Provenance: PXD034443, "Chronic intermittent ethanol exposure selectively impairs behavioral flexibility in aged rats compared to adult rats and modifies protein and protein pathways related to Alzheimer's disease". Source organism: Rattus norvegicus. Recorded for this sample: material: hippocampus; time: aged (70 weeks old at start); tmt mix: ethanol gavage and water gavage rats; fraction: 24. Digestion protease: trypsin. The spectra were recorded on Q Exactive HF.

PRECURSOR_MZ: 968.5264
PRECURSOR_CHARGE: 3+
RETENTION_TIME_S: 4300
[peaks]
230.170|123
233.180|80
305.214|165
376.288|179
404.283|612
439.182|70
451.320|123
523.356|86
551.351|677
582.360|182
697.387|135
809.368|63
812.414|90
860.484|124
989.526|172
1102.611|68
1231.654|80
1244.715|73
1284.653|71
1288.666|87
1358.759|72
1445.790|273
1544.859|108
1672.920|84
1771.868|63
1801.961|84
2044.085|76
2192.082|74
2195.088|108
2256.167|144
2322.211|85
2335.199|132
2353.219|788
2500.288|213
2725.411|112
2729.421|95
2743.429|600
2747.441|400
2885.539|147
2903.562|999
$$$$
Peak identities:
y1: 451.320
y2: 582.360
y3: 697.387
y4: 812.414
y5: 1244.715
y6: 1358.759
y7: 1445.790
y8: 1544.859
y9: 1672.920
y10: 1801.961
y12: 2044.085
y14: 2256.167
y15: 2353.219
y16: 2500.288
b1: 404.283
b2: 551.351
b5: 860.484
b6: 989.526
b7: 1102.611
b8: 1231.654
b15: 2322.211
y15-H2O: 2335.199
a1: 376.288
a2: 523.356
precursor: 2903.562
int(PPDE): 439.182
intact tag: 305.214
Possible peptides:
1. (tmtpro)-VFPPDEIEQVSNK(tmtpro)DDMK(tmtpro) | 99%
Chemical formula: C110[13C]21H210N24[15N]6O40S
Mass error: +0.2 ppm
Share of listed intensity explained: 74%
Bonds covered: 15 of 16
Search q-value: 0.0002
Protein: Mitochondrial carrier homolog 1 (Mtch1, B0BN30)
Protein positions: 172-188
Neutral mass: 2902.557 Da
Residues the ladder does not order: P4-D5